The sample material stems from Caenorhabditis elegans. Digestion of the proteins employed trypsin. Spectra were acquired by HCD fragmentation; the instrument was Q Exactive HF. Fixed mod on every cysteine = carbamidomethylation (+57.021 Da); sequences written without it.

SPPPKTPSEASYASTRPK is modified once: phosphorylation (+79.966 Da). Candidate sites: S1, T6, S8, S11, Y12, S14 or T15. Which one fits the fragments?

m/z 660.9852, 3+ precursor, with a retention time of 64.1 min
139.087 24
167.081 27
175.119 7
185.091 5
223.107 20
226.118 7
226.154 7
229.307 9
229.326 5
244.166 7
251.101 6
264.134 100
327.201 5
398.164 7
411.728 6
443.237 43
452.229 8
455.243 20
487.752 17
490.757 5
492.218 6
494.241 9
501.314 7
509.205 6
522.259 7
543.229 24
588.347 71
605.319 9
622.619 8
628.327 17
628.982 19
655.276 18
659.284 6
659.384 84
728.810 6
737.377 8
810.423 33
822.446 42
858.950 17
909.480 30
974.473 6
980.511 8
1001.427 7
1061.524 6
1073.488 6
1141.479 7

The modification resides on S1; written in full, S(+79.97)PPPKTPSEASYASTRPK. y15(2+) at 810.423 and y16(2+) at 858.950 can be matched with the modification on S1, but not with it on T6. Placement on S1 fits y15(2+) at 810.423 and y16(2+) at 858.950; placement on S8 does not. For y8(2+) at 455.243, y15(2+) at 810.423 and y8 at 909.480, S1 gives a match and placement on S11 gives none.

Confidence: 99%
Fragment matches: b2-H3PO4 (167.08); internal PS (185.09); internal SY-CO (223.11); y2-H2O (226.15); y2 (244.17); internal SY (251.10); b3-H3PO4 (264.13); internal PKT (327.20); y7(2+) (411.73); b9-H3PO4(2+) (452.23); y8(2+) (455.24); b10-H3PO4(2+) (487.75); y9(2+) (490.76); b9-H2O(2+) (492.22); y4 (501.31); y5 (588.35); y17(3+) (605.32); p-H3PO4(3+) (628.33); y6 (659.38); y15(2+) (810.42); y7 (822.45); y16(2+) (858.95); y8 (909.48); y9 (980.51); b9 (1001.43); b11-H3PO4 (1061.52)